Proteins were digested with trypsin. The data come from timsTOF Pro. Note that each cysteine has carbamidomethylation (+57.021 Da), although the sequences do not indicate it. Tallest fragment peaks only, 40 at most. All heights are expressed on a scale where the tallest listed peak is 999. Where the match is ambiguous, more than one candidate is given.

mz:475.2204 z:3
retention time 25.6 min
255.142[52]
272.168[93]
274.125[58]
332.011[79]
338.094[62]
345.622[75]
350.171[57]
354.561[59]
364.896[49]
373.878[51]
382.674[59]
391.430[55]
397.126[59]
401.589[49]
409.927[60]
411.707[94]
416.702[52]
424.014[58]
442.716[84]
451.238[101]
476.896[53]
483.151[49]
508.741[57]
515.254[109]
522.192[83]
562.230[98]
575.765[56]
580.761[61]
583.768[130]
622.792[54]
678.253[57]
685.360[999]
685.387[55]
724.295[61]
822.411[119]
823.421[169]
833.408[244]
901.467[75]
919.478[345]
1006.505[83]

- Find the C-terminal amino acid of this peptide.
  Residue: arginine (R).

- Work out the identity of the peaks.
  272.168 = y2 +PR, 515.254 = y4 +EN, 685.360 = y6 +GI, 822.411 = y7 +H, 411.707 = y7++, 919.478 = y8 +P, 1006.505 = y9 +S, 583.768 = y10++ +C, 255.142 = y2-NH3, 901.467 = y8-H2O, 451.238 = y8-H2O++

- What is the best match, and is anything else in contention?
  1. AWCSPHGIENPR: 0.99

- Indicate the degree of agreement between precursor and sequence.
  That is an error of -4.8 ppm, since the calculated m/z is 475.2227.

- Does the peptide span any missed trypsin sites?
  No, none.

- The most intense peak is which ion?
  The m/z 685.360 peak is y6, meaning the last 6 residues (GIENPR), charge 1+.